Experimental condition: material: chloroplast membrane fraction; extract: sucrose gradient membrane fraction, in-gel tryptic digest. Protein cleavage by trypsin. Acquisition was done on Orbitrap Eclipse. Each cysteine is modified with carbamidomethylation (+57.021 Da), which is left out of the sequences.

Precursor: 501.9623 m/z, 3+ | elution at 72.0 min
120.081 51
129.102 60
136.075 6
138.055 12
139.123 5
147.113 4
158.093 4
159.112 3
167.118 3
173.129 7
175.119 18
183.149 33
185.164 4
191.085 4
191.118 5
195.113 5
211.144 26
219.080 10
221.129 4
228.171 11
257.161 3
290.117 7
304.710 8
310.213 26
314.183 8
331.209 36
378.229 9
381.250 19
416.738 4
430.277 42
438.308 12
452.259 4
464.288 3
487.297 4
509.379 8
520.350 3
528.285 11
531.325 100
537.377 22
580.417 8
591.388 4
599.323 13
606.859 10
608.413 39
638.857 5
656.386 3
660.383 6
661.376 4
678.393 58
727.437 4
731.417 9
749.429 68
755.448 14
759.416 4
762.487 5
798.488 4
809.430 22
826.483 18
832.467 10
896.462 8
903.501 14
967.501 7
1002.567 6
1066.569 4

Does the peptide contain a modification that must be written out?
Yes. Reportable: oxidation on M7.

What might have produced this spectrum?
  KVPLVAM[+15.9949]AFTVGVR (confidence 99%)

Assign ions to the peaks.
  120.08 Imm-F
  158.09 y1-NH3
  175.12 y1
  191.09 int AM[+15.9949]-CO
  211.14 b2-NH3
  219.08 int AM[+15.9949]
  228.17 b2
  257.16 y2-NH3
  290.12 int AM[+15.9949]A
  304.71 b6 2+
  310.21 int VPL
  314.18 y3-NH3
  331.21 y3
  378.23 b7 2+
  381.25 int PLVA
  430.28 y4
  438.31 b4
  509.38 a5
  520.35 b5-NH3
  528.29 int PLVAM[+15.9949]
  531.33 y5
  537.38 b5
  580.42 a6
  591.39 b6-NH3
  599.32 int PLVAM[+15.9949]A
  606.86 y12-CH4SO 2+
  608.41 b6
  638.86 y12 2+
  660.38 y6-H2O
  678.39 y6
  731.42 y7-H2O
  749.43 y7
  755.45 b7
  762.49 b8-CH4SO
  798.49 a8
  826.48 b8
  832.47 y8-CH4SO
  896.46 y8
  903.50 y9-CH4SO
  967.50 y9
  1002.57 y10-CH4SO
  1066.57 y10

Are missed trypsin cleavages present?
1, namely after K1.

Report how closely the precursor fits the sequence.
By calculation the m/z is 501.9620, which means an error of +0.5 ppm.

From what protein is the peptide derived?
Retention in endoplasmic reticulum protein 1 (KIW84_057145, A0A9D5ANF8, Pisum sativum), residues 359 to 372.